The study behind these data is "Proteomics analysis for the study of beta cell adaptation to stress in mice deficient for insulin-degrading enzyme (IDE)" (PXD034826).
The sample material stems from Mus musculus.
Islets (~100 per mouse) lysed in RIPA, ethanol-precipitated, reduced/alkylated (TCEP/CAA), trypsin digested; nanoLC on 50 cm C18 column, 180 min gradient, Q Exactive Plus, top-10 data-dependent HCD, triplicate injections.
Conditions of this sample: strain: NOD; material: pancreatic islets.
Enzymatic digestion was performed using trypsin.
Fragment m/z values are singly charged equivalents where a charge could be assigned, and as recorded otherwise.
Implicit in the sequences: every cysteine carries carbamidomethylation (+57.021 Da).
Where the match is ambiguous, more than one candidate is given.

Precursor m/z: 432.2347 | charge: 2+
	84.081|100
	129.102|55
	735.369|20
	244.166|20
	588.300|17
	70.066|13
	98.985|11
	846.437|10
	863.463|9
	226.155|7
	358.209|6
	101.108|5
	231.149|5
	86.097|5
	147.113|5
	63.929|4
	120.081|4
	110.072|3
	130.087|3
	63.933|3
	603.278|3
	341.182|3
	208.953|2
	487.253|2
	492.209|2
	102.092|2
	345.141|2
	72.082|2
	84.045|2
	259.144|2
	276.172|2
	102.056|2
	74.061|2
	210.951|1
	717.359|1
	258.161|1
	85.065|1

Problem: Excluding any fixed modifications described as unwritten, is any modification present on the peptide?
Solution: The answer is no.

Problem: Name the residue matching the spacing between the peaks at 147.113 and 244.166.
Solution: The spacing comes out at 97.053. That corresponds to proline (P), residue mass 97.053.

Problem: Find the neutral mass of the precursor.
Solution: 862.455 Da; that is (m/z − 1.00728) times 2.

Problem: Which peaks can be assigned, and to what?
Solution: y1 147.11 | y2 244.17 | y3 358.21 | y4 487.25 | y5 588.30 | y6 735.37 | b2 276.17 | b6 717.36 | y1-18 129.10 | y1-17 130.09 | y2-18 226.16 | y3-17 341.18 | b2-18 258.16 | b2-17 259.14 | b5-17 603.28 | a1 101.11 | precursor 863.46 | TEN internal 345.14 | FTEN internal 492.21 | imm. P 70.07 | imm. T 74.06 | imm. E-18 84.05 | imm. K-17 84.08 | imm. E 102.06 | imm. F 120.08

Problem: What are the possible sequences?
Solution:
- KFTENPK (confidence 99%)

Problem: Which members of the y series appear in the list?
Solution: y1, y2, y3, y4, y5 and y6.

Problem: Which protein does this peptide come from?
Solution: Hydroxyacyl-coenzyme A dehydrogenase, mitochondrial (Hadh, Q61425), residues 81 to 87.

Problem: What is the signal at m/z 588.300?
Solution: m/z 588.300 is identified as y5, representing the last 5 residues (TENPK), charge 1+.

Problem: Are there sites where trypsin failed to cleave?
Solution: Cleavage did not occur after K1; the total is 1.